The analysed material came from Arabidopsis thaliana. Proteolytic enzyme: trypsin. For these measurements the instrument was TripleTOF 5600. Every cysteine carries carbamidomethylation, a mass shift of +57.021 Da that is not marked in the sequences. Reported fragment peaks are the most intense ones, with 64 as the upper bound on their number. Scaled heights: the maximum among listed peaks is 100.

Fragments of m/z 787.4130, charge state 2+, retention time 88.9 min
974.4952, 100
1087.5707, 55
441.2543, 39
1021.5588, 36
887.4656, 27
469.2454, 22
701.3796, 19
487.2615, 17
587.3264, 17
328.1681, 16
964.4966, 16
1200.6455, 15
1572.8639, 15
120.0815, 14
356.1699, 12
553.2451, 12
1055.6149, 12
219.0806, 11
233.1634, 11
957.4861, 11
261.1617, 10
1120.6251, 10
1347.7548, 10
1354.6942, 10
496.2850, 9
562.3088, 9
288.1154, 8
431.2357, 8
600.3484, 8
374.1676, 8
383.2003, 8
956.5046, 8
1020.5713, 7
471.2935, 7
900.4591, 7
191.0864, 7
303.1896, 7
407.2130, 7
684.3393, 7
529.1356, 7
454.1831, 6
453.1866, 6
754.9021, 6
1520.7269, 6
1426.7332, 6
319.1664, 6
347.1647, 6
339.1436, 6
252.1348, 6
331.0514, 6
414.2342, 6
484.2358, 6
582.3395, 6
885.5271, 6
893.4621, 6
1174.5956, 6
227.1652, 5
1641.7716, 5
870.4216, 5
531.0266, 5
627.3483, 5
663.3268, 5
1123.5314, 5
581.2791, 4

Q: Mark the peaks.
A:
  431.2357 y3 +QQR
  587.3264 y5 +GV
  701.3796 y6 +N
  887.4656 y7 +W
  974.4952 y8 +S
  1087.5707 y9 +I
  1200.6455 y10 +L
  1347.7548 y11 +F
  374.1676 b3 +EPF
  487.2615 b4 +L
  600.3484 b5 +I
  684.3393 y6-NH3
  870.4216 y7-NH3
  1426.7332 y12-H2O
  356.1699 b3-H2O
  469.2454 b4-H2O
  582.3395 b5-H2O
  261.1617 internal-FL
  120.0815 imm(F)

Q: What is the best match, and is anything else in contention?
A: EPFLISWNGVQQR
Probability correct: 0.99

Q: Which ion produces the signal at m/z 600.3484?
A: m/z: 600.3484 | Ion: b5 | Description: the first 5 residues (EPFLI), charge 1+

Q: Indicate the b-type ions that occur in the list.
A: b3, b4 and b5.

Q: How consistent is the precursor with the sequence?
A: Theoretical m/z 787.4097; mass error +4.2 ppm.

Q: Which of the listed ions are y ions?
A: y3, y5, y6, y7, y8, y9, y10 and y11.